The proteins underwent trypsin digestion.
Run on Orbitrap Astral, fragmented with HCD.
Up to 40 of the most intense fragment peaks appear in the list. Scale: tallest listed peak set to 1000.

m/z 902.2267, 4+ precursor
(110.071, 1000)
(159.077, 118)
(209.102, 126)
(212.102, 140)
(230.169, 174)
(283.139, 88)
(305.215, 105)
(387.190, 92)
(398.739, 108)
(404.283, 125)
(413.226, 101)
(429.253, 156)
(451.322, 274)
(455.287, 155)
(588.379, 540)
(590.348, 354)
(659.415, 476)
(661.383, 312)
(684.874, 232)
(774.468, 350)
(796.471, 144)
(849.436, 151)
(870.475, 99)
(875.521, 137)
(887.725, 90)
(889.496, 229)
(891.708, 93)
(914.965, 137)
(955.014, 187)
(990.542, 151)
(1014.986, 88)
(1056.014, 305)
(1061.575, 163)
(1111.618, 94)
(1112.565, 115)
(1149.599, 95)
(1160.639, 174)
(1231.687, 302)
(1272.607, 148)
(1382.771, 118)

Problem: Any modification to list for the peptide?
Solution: Yes, record a TMTpro tag on the N-terminus, deamidation on N7 and a TMTpro tag on K29.

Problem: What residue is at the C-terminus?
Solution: Lysine [K].

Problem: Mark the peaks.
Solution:
- 451.32: y1 +K(tmtpro)
- 588.38: y2 +H
- 659.42: y3 +A
- 796.47: y4 +H
- 398.74: y4^2
- 455.29: y5^2 +L
- 1111.62: y7 +SD
- 1382.77: y10 +SAL
- 889.50: y14^2
- 955.01: y15^2 +M
- 404.28: b1 +(tmtpro)-V
- 590.35: b3 +AD
- 661.38: b4 +A
- 774.47: b5 +L
- 875.52: b6 +T
- 990.54: b7 +N(deam)
- 1061.58: b8 +A
- 1160.64: b9 +V
- 1231.69: b10 +A
- 684.87: b11^2 +H
- 849.44: b14^2 +VDD
- 914.97: b15^2 +M
- 1056.01: b18^2 +PNA
- 1112.57: b19^2 +L
- 159.08: internal SA
- 209.10: internal AH
- 212.10: internal PN
- 283.14: internal PNA
- 387.19: internal TN(deam)AV
- 110.07: immonium H
- 305.22: intact tag

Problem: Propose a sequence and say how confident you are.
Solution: (tmtpro)-VADALTN(deam)AVAHVDDMPNALSALSDLHAHK(tmtpro), 0.99

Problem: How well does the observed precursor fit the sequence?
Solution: m/z (calc) = 902.2274; error = -0.8 ppm.

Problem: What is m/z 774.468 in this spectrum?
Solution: The ion at m/z 774.468 is b5, corresponding to the first 5 residues (VADAL), charge 1+.